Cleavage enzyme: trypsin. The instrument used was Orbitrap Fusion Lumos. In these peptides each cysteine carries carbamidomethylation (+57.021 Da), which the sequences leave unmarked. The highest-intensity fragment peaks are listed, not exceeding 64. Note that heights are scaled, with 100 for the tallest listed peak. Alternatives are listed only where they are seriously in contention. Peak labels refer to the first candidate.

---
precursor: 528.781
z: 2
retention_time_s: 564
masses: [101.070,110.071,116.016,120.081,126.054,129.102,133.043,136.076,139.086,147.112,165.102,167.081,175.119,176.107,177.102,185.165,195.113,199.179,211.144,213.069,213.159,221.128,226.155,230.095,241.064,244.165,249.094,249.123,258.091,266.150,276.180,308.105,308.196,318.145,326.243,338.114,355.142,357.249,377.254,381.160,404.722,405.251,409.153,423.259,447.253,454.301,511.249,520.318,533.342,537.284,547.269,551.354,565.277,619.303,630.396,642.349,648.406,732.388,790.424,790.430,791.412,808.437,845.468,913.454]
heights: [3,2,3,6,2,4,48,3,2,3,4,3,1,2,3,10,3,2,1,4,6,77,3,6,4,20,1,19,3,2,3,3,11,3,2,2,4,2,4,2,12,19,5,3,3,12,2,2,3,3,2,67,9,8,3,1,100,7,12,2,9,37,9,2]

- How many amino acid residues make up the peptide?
  9 amino acid residues.

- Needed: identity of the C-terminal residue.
  Lysine, symbol K.

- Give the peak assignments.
  147.11	y1+
244.17	y2+
357.25	y3+
454.30	y4+
551.35	y5+
276.18	y5++
648.41	y6+
808.44	y7+
404.72	y7++
249.12	b2+
409.15	b3+
129.10	y1-H2O+
226.16	y2-H2O+
791.41	y7-NH3+
221.13	a2+
381.16	a3+
195.11	internal-PP
211.14	internal-PL
230.10	internal-CP-CO
258.09	internal-CP
308.11	internal-FC
308.20	internal-PPL
355.14	internal-CPP
405.25	internal-PPPL
120.08	imm(F)
133.04	imm(C(cam))

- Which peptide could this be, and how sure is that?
  TFCPPPLPK
Assignment confidence: firm, 99%
Close rivals: -

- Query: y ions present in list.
  y1, y2, y3, y4, y5, y6 and y7.

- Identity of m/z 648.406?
  The annotation at m/z 648.406 is y6+, which stands for the last 6 residues (PPPLPK), charge 1+.

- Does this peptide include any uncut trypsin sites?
  Missed cleavages: none.